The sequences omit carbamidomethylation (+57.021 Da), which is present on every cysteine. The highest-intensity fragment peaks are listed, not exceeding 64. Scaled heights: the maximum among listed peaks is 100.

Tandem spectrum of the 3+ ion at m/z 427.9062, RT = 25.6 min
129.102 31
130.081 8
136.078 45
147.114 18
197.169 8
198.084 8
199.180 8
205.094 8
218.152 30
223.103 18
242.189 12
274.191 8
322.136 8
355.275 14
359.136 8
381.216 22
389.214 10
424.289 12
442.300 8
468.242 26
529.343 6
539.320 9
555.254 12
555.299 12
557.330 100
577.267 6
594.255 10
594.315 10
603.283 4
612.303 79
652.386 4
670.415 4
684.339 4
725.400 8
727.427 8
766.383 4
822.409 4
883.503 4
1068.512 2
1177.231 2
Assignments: 129.102 y1-18, 136.078 imm Y, 147.114 y1, 218.152 y2, 242.189 b2, 355.275 b3, 381.216 y3, 424.289 b4-18, 442.300 b4, 468.242 y4, 539.320 b5-18, 557.330 b5, 612.303 y6, 670.415 b6, 725.400 y7, 727.427 b7, 822.409 y8-18, 883.503 b9-18
Call: KLLSDLGSSYAK
Match confidence: near certain, 99%
Mods: none; Theoretical neutral mass: 1280.6976 Da; Matched intensity: 72%; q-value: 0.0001; Protein's organism: Oryctolagus cuniculus; Observed mass: 1280.697 Da; Residues whose order the peaks leave open: K1-L2

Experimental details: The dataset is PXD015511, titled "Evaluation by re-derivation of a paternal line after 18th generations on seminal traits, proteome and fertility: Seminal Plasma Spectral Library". Taxonomy: Oryctolagus cuniculus. Recorded for this sample: strain: paternal line R; material: seminal plasma; extract: 1D SDS-PAGE gel slices, in-gel trypsin digest. Cleavage enzyme: trypsin. Tandem mass spectra were obtained on TripleTOF 5600.